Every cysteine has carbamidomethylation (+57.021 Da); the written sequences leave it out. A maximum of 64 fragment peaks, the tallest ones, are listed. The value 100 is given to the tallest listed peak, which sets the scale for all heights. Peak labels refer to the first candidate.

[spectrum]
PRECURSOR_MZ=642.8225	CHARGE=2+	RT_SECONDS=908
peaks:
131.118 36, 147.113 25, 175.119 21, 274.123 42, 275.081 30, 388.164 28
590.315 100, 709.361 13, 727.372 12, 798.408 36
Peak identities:
- y1 +K, 147.11
- y6, 590.32
- y7 +H, 727.37
- y8 +A, 798.41
- b2 +IC, 274.12
- b3 +N, 388.16
- y7-H2O, 709.36
- internal-CN, 275.08
What it could be:
1. ICNVAHPASSTK: very strong
Elemental formula: C53H89N17O18S
Backbone bonds with an ion: 6 of 11
Measured neutral mass: 1283.630 Da
Specificity: one end was not made by the enzyme

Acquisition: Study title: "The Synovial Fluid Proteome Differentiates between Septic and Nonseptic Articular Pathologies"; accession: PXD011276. Taxonomy: Equus caballus. The sample: material: synovial fluid; health: osteochondrosis; extract: ProteoMiner low-abundance protein enrichment, on-bead tryptic digest. The digesting enzyme was trypsin. Recorded on Q Exactive.